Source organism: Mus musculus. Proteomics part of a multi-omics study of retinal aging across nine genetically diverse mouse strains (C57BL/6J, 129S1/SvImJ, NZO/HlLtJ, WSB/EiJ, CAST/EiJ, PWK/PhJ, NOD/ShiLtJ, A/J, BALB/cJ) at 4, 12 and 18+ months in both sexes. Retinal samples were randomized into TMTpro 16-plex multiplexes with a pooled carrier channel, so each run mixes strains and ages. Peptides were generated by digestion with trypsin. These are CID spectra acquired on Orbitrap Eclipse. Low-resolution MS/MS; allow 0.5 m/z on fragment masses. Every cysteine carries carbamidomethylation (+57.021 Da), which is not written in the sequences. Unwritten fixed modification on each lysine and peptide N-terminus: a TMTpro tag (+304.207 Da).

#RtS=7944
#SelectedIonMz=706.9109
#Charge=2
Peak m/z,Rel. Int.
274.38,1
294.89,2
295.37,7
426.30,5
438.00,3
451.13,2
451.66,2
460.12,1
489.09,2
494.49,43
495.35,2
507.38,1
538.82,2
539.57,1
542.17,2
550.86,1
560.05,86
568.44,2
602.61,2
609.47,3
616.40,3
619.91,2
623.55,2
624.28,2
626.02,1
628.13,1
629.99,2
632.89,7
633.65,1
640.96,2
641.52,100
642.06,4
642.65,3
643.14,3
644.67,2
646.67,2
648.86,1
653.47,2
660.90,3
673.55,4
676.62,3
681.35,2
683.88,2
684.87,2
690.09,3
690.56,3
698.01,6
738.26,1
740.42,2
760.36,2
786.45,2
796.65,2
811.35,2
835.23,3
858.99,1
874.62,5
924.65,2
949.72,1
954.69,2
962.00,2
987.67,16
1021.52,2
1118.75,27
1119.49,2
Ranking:
  AIIASNIMYI (prob. 99%)
Modified residues: only the fixed ones
Elemental formula: C59[13C]7H110N12[15N]2O17S
Share of listed intensity explained: 19%
Bonds covered: 6 of 9
Protein match: Exportin-1 (Xpo1, Q6P5F9)
Position in protein: 538-547
Specificity: one end was not made by the enzyme
What each peak is: 1118.75 = b8 | 987.67 = b7 | 295.37 = y2 | 698.01 = parent-H2O++ | 426.30 = y3 | 874.62 = b6 | 673.55 = b4 | 653.47 = y5 | 811.35 = y7 | 602.61 = b3